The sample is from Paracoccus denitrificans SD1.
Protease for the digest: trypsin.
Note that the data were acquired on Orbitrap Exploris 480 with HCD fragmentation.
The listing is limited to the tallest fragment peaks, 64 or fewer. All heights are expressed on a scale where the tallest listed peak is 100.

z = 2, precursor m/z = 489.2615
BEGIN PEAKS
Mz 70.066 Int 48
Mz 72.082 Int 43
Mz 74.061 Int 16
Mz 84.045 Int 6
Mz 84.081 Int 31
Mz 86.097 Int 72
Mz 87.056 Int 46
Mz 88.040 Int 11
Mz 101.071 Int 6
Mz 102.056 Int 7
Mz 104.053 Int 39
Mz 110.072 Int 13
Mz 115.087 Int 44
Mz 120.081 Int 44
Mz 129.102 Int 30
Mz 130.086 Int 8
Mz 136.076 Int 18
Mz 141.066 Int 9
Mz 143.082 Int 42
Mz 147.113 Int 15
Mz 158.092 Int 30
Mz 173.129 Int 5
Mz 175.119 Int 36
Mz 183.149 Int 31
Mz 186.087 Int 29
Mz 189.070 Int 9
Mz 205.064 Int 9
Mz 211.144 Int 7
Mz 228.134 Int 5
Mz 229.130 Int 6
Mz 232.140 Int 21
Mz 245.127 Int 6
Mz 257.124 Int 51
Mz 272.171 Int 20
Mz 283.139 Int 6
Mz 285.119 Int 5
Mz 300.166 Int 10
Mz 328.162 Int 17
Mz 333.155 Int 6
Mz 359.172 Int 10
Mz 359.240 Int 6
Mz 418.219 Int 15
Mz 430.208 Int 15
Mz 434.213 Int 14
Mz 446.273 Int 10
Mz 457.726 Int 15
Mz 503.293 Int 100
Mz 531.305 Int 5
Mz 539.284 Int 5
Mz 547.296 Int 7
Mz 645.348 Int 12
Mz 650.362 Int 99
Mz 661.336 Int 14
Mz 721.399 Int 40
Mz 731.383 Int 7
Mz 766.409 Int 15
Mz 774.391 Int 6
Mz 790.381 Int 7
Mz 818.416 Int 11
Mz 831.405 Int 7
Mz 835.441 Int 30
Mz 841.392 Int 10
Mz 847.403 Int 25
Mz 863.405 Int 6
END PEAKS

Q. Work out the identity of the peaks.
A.
175.119: y1 +R
359.240: y3 +LA
446.273: y4 +S
503.293: y5 +G
650.362: y6 +F
721.399: y7 +A
835.441: y8 +N
143.082: b2 +AA
257.124: b3 +N
328.162: b4 +A
158.092: y1-NH3
818.416: y8-NH3
115.087: a2
229.130: a3
300.166: a4
186.087: internal AN
333.155: internal NAF
86.097: imm L/I
87.056: imm N
120.081: imm F

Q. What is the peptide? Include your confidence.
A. AANAFGSLAR
ID confidence: high, 99%
Competing matches: none close
Probably mixed in: M(+15.99)GENIWGR, 2+, precursor 489.73. Ions: b2 205.064, y2 232.140, y3 418.219, y4 531.305, y5 645.348, y6 774.391, y7 831.405